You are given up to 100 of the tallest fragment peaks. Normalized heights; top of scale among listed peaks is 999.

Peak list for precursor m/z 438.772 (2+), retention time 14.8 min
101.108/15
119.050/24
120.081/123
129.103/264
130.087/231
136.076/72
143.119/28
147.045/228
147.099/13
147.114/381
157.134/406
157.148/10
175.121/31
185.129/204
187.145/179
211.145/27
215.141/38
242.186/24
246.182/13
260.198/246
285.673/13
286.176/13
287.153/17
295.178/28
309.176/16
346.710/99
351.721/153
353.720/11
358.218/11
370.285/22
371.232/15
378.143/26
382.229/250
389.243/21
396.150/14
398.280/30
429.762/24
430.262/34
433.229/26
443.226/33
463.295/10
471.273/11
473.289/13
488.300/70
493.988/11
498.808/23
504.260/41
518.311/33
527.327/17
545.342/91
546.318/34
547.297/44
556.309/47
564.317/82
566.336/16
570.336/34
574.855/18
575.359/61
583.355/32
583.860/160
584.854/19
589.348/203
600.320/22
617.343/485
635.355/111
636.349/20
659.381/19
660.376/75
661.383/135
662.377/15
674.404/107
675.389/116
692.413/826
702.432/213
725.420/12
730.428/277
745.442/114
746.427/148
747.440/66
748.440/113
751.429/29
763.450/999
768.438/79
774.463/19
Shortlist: {"LAFRELK": 0.99}
Mods: none
Calculated mass: 875.5229 Da
Share of listed intensity explained: 72%
Species: Acididesulfobacillus acetoxydans
Peak labels: {"y(1) +K": 147.114, "y(2) +L": 260.198, "y(3) +E": 389.243, "y(4) +R": 545.342, "y(5) +F": 692.413, "y(5)^2+": 346.710, "y(6) +A": 763.450, "y(6)^2+": 382.229, "b(2) +LA": 185.129, "b(4) +FR": 488.300, "b(5) +E": 617.343, "b(5)^2+": 309.176, "b(6) +L": 730.428, "y(1)-18": 129.103, "y(1)-17": 130.087, "y(2)-18": 242.186, "y(3)-18": 371.232, "y(5)-18": 674.404, "y(5)-17": 675.389, "y(6)-18": 745.442, "y(6)-17": 746.427, "b(4)-17": 471.273, "b(5)-17": 600.320, "a(2)": 157.134, "a(5)": 589.348, "a(6)": 702.432, "prec-18^2+": 429.762, "prec-17^2+": 430.262, "internal AFRE": 504.260, "immonium K": 101.108, "immonium F": 120.081}

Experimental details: Species of origin: Acididesulfobacillus acetoxydans. Experimental condition: strain: DSM 29876; material: cells; medium: anoxic basal medium with glycerol and yeast extract; time: mid-exponential phase; treatment: sulfate as electron acceptor (20 mM sulfate). Protein cleavage by trypsin. The instrument in this experiment was Orbitrap Exploris 480; ions were fragmented by HCD.